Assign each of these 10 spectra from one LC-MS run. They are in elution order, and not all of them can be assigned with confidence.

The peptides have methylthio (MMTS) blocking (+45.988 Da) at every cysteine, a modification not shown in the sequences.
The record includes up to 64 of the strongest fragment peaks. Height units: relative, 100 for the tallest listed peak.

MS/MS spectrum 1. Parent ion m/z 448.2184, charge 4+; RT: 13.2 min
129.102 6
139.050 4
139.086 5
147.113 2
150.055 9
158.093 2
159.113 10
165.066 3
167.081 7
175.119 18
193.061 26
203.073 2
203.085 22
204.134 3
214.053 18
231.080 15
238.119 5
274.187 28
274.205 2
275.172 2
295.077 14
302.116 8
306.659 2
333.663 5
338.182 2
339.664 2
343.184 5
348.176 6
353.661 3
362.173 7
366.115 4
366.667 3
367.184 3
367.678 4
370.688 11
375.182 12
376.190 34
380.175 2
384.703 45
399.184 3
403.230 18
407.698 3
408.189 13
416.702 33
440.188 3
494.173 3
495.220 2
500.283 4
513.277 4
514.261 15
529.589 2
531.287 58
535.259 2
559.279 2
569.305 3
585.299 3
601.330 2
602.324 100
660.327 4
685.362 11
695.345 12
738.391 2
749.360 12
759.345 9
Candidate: not identified

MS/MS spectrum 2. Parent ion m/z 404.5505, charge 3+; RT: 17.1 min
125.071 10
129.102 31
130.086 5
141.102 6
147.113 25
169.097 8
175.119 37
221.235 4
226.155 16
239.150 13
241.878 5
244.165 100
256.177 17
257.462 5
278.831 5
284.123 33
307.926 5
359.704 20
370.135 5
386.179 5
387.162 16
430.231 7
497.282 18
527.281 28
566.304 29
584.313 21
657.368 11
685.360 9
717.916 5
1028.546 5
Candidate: VRPSGSTPADPK
Estimated confidence: very high
Calculated mass: 1210.6306 Da; Bond coverage: 7 of 11; Taxon: Marchantia polymorpha
Ion assignments:
mz,ion
129.102,y1-H2O
130.086,y1-NH3
141.102,int. PA-CO
147.113,y1
169.097,int. PA
226.155,y2-H2O
239.150,b2-NH3
244.165,y2
256.177,b2
284.123,int. PAD
430.231,y4
497.282,b5
527.281,y5
566.304,b6-H2O
584.313,b6
657.368,a7
685.360,b7

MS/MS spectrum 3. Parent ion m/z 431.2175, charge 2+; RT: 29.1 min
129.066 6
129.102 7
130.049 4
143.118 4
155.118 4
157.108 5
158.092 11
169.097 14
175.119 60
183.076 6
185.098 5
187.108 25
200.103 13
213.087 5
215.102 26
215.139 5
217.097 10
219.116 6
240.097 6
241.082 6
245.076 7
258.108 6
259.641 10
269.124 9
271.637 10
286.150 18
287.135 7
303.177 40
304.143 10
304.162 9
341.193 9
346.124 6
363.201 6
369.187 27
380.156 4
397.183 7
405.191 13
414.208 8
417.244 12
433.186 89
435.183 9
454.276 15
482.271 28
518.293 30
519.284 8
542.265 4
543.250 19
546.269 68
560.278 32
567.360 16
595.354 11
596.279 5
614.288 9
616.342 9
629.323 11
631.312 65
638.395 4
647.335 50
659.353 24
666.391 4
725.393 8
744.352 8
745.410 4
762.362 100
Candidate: VDETIER
Estimated confidence: very high
Calculated mass: 860.4240 Da; Bond coverage: 6 of 6; Taxon: Marchantia polymorpha
Ion assignments:
mz,ion
157.108,y1-H2O
158.092,y1-NH3
175.119,y1
187.108,a2
215.102,b2
286.150,y2-H2O
287.135,y2-NH3
304.162,y2
346.124,int. DET
417.244,y3
518.293,y4
629.323,y5-H2O
647.335,y5
744.352,y6-H2O
762.362,y6
Probable co-eluting peptide: RM[Oxidation]ELIAQEQR/3 at m/z 430.56, with y2 303.177, b2 304.143, b3 433.186, b4 546.269, y4 560.278, y5 631.312, b5 659.353

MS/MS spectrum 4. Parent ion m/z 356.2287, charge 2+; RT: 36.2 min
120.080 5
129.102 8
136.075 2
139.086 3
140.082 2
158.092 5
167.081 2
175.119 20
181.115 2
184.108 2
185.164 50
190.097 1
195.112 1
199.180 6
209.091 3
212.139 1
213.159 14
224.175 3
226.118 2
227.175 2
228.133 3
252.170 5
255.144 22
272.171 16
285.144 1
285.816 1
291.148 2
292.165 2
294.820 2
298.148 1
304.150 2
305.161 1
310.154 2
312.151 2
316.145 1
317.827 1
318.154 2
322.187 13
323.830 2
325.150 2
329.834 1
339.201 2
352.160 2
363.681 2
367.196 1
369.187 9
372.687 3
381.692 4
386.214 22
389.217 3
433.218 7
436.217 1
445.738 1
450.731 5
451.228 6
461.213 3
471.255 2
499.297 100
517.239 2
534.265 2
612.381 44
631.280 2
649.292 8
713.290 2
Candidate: VIAGVPR
Estimated confidence: very low
Ion assignments:
mz,ion
158.092,y1-NH3
175.119,y1
185.164,a2
213.159,b2
228.133,int. AGV
255.144,y2-NH3
272.171,y2
499.297,y5
612.381,y6

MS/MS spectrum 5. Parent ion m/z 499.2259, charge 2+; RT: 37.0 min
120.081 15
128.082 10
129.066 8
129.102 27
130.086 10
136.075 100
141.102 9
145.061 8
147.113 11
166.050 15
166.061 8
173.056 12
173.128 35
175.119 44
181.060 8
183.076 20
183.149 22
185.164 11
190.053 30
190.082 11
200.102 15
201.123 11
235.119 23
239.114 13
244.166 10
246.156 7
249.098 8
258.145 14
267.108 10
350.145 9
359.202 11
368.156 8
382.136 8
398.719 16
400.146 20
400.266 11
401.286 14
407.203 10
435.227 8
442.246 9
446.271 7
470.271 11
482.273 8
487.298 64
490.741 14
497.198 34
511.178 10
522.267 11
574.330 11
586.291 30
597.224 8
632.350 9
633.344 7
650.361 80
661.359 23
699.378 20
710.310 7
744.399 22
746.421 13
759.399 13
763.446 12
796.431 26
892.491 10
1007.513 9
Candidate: [Acetyl]-M[Oxidation]M[Oxidation]SSAQLR
Estimated confidence: moderate
Ion assignments:
mz,ion
175.119,y1
190.053,b1
470.271,y4-NH3
487.298,y4
574.330,y5
661.359,y6
744.399,y7-CH4SO

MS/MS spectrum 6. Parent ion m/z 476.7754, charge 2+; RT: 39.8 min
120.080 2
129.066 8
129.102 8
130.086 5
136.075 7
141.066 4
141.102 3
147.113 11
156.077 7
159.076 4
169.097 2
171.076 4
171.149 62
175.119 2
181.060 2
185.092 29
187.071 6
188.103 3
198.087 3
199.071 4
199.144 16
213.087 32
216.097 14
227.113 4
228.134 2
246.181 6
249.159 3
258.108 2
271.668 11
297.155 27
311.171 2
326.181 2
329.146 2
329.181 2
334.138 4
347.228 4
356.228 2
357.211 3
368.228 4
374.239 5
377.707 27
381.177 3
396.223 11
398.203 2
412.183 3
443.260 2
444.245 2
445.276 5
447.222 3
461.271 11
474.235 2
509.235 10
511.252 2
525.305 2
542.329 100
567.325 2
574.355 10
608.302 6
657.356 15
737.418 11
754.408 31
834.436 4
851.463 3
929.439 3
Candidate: VVPDPAQVK
Estimated confidence: very high
Calculated mass: 951.5389 Da; Bond coverage: 7 of 8; Taxon: Marchantia polymorpha
Ion assignments:
mz,ion
129.102,y1-H2O
130.086,y1-NH3
141.102,int. PA-CO
147.113,y1
169.097,int. PA
171.149,a2
185.092,int. PD-CO
199.144,b2
213.087,int. PD
228.134,int. QV
246.181,y2
271.668,y5++
297.155,int. PAQ
329.181,y6++
356.228,y3-H2O
357.211,y3-NH3
374.239,y3
377.707,y7++
381.177,int. PDPA
396.223,int. PAQV
412.183,int. DPAQ
445.276,y4
509.235,int. PDPAQ
525.305,y5-NH3
542.329,y5
608.302,int. PDPAQV
657.356,y6
754.408,y7

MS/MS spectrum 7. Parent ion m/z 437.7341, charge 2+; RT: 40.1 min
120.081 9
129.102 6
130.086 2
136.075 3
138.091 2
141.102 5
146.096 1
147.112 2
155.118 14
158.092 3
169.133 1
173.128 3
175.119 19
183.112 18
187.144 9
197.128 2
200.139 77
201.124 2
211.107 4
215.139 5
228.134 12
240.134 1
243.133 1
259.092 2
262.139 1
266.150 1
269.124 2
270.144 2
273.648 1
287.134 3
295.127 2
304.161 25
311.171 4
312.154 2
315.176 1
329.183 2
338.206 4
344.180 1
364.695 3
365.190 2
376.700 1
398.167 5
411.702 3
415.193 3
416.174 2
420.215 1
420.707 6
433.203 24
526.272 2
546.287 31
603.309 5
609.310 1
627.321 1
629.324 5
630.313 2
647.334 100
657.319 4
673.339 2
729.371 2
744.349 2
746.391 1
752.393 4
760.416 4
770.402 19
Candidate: NLTIEER
Estimated confidence: high
Calculated mass: 873.4556 Da; Bond coverage: 6 of 6; Taxon: Marchantia polymorpha
Ion assignments:
mz,ion
158.092,y1-NH3
175.119,y1
187.144,int. LT-CO
197.128,int. LT-H2O
200.139,a2
211.107,b2-NH3
215.139,int. LT
228.134,b2
243.133,int. IE
259.092,int. EE
273.648,y4++
287.134,y2-NH3
304.161,y2
311.171,b3-H2O
312.154,b3-NH3
329.183,b3
344.180,int. TIE
415.193,y3-H2O
416.174,y3-NH3
433.203,y3
546.287,y4
629.324,y5-H2O
630.313,y5-NH3
647.334,y5
760.416,y6

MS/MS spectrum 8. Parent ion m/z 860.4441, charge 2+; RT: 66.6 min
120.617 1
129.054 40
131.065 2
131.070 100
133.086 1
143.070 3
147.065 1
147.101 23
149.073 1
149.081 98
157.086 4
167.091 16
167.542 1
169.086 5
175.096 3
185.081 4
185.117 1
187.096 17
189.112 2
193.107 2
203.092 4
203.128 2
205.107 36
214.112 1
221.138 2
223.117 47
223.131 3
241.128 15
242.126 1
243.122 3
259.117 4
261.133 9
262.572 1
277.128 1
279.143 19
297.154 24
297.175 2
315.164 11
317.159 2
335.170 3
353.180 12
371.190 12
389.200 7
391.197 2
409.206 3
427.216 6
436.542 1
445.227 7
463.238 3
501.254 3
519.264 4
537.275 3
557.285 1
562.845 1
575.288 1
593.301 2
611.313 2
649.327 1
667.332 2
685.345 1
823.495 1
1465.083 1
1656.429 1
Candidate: no reliable match

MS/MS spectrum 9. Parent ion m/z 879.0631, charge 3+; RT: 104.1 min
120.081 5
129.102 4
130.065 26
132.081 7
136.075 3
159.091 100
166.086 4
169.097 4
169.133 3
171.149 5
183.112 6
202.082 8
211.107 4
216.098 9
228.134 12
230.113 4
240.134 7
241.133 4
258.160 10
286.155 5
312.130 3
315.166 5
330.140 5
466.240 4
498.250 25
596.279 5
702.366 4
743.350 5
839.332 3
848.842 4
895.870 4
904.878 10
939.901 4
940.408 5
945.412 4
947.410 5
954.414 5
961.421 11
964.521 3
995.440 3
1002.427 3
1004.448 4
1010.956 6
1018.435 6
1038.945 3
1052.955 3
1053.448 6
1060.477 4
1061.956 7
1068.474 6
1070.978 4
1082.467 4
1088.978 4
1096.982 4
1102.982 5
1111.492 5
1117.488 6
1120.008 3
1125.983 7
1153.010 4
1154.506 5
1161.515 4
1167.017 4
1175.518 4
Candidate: no peptide assigned

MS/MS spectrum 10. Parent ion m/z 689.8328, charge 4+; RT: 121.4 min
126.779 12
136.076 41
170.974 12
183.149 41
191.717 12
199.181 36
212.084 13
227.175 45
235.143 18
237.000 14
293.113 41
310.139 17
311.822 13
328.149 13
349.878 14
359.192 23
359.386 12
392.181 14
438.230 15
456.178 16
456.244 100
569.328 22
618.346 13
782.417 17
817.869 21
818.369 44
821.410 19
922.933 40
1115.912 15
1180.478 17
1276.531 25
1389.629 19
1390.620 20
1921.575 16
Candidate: LLVYEYMPLGCLEDHLHDLPPDK
Estimated confidence: high
Calculated mass: 2755.3060 Da; Bond coverage: 8 of 22; Taxon: Marchantia polymorpha
Ion assignments:
mz,ion
136.076,Imm-Y
199.181,a2
227.175,b2
293.113,int. YE
310.139,int. PPD
359.192,y3
392.181,int. VYE
438.230,y4-H2O
456.178,int. YEY
456.244,y4
569.328,y5
618.346,b5
817.869,y14++
821.410,y7
922.933,y16++

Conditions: Taxon: Marchantia polymorpha. Proteolysis: trypsin. Spectra from Orbitrap Exploris 480, fragmentation method HCD.